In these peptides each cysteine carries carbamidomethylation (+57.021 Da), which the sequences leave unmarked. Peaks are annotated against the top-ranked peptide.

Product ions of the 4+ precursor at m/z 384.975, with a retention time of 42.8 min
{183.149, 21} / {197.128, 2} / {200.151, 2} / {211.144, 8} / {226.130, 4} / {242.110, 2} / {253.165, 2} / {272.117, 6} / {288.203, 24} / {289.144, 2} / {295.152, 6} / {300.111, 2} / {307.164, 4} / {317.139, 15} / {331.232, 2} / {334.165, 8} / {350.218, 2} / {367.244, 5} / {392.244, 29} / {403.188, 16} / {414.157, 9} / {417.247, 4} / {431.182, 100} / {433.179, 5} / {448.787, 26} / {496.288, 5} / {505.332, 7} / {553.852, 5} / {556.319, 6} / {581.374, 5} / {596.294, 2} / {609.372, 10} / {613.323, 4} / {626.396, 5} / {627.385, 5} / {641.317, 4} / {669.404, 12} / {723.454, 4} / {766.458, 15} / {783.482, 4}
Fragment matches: y2+ +LR (288.203); y3+ +E (417.247); y6+ +PLR (783.482); y6++ (392.244); y7++ +L (448.787); y8++ +I (505.332); y9++ +P (553.852); b2+ +RC (317.139); b3+ +N (431.182); b5+ +PI (641.317); y4-NH3+ (556.319); y5-NH3+ (669.404); y6-NH3+ (766.458); b2-NH3+ (300.111); b3-NH3+ (414.157); a2+ (289.144); a3+ (403.188); a5+ (613.323); internal-PI-CO (183.149); internal-PI (211.144); internal-PLR (367.244); internal-PLRE (496.288); internal-PLREL (609.372)
Interpretation: RCNPILPLRELR (prob. 0.99)
Mods: only the fixed ones
Formula: C66H117N23O17S
Calculated monoisotopic mass: 1535.8719 Da
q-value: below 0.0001
Protein: Small ribosomal subunit protein eS1 (LmxM_34_0400a_1, E8NHI0)
Position in protein: 203-214
Taxon: Leishmania mexicana

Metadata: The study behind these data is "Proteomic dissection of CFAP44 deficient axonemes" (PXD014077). The sample under study is from Leishmania mexicana MHOM/GT/2001/U1103. Protease used: trypsin. Run on Q Exactive, fragmented with HCD.